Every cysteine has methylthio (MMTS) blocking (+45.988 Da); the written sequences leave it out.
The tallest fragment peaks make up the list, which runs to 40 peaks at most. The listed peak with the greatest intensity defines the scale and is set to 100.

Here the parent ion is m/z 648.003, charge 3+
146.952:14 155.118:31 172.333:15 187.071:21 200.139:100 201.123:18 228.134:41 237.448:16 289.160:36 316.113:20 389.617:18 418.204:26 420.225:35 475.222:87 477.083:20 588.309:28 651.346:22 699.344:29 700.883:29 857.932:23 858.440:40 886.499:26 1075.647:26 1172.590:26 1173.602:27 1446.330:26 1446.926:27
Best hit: NLADEVKDLLDQIGEGGR - 90%
Modifications: none
Formula: C81H136N24O31
Calculated mass: 1940.9803 Da
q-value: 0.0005
Protein match: Myosin heavy chain, muscle-like (LOC103512418, A0A3Q0IZQ4)
Protein positions: 810-827
Organism: Diaphorina citri
Observed mass: 1940.987 Da
Interpreted peaks: 200.139 is a2; 475.222 is y5; 228.134 is b2; 858.440 is y16++ 13C; 289.160 is y3; 699.344 is y7-NH3; 588.309 is y6; 1173.602 is y11 13C; 418.204 is y4; 1172.590 is y11; 857.932 is y16++; 187.071 is AD internal; 316.113 is ADE internal

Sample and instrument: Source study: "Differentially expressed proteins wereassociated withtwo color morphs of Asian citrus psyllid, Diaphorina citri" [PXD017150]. In terms of species, the sample is from Diaphorina citri. The enzyme used for digestion was trypsin. Spectrometer: Q Exactive.